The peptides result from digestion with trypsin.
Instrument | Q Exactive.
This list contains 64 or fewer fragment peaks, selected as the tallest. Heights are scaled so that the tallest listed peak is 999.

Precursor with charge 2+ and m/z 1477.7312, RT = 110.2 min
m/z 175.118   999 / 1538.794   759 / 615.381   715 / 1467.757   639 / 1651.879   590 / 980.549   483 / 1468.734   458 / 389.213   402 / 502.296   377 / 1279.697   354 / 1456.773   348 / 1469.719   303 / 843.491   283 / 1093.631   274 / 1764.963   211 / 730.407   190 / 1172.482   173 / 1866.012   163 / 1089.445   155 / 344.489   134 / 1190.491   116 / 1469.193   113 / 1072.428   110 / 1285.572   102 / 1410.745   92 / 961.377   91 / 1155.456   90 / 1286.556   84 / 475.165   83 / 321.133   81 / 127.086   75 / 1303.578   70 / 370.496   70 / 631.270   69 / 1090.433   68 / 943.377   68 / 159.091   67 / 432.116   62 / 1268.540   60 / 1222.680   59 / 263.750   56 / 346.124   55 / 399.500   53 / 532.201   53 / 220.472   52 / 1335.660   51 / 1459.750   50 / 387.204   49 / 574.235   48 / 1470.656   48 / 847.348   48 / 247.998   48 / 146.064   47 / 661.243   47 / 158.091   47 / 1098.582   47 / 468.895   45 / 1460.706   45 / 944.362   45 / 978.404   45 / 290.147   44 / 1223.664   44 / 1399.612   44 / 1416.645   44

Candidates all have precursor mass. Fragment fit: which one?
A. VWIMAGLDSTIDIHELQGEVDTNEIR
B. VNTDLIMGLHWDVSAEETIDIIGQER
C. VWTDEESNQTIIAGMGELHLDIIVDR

Option C: VWTDEESNQTIIAGMGELHLDIIVDR. Matching b and y ions: 1 for A, 2 for B and 23 for C.

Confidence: confident, 99%
Fragment assignments: y1-NH3 158.091, imm W 159.091, y1 175.118, y2 290.147, internal TDE 346.124, b3 387.204, y3 389.213, internal TDEE 475.165, y4 502.296, internal WTDE 532.201, y5 615.381, b5 631.270, y6 730.407, y7 843.491, b7 847.348, b8-H2O 943.377, b8-NH3 944.362, y8 980.549, b9-NH3 1072.428, b9 1089.445, y9 1093.631, b10-H2O 1172.482, b10 1190.491, y10 1222.680, y11 1279.697, b11-H2O 1285.572, b11-NH3 1286.556, b11 1303.578, y12 1410.745, y13 1467.757, precursor-H2O++ 1468.734, y14 1538.794, y15 1651.879, y16 1764.963, y17 1866.012